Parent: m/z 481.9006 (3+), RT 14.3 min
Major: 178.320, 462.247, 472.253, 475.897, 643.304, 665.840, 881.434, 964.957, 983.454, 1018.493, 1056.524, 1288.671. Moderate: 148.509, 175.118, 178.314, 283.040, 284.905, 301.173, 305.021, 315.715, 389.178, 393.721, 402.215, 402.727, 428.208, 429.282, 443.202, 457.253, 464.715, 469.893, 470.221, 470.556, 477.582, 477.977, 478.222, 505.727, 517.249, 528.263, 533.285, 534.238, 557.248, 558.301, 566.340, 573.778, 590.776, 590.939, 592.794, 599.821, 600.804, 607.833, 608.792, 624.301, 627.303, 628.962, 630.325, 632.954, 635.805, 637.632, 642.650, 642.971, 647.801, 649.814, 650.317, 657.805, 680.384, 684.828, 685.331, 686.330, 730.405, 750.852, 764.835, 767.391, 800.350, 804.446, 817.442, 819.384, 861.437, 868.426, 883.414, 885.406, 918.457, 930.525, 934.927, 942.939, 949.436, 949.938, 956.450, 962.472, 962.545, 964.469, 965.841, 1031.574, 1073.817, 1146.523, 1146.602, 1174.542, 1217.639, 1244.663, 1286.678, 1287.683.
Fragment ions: 472.25 = y8^2+, 600.80 = y10^2+ +QE, 462.25 = z4, 1056.52 = z9, 592.79 = z10^2+ +Q, 649.81 = z11^2+ +N, 389.18 = c3 +ENQ, 868.43 = c7, 983.45 = c8 +D, 1146.52 = c9 +Y, 657.81 = c11^2+ +AP, 528.26 = y9-NH3^2+, 475.90 = p-H2O^3+, 650.32 = z11^2+ 13C
Plausible peptides:
1) ENQEPPRDYAPK	0.99
PTMs: none
Elemental formula: C62H94N18O22
Precursor error: +0.7 ppm
Share of listed intensity explained: 22%
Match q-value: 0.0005
Observed mass: 1442.680 Da
Residues whose order the peaks leave open: P5-R7, A10-P11

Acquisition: Recorded for this sample: organism: Homo sapiens; method: Orbitrap Fusion Lumos, trypsin digest, EThcD. Protease: trypsin. Dissociation method: EThcD.